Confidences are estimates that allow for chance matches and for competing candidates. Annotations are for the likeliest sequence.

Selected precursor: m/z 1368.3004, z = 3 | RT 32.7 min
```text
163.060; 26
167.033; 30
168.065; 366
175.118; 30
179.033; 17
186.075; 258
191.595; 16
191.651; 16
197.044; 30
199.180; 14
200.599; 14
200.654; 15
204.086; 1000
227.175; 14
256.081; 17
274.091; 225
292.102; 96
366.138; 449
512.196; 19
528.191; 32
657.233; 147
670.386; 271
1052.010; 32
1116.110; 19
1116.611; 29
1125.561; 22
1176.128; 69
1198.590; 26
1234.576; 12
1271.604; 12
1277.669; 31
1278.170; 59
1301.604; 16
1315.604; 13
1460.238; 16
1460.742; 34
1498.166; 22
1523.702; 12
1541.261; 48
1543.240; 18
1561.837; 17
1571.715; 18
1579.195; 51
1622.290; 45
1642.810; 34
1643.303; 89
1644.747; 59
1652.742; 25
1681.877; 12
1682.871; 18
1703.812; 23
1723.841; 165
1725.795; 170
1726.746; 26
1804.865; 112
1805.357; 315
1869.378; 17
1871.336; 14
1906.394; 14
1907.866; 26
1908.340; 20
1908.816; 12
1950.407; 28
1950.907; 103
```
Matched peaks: none made
Suggested sequence: not identified

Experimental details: The digest was prepared with trypsin. For these spectra the fragmentation method was HCD.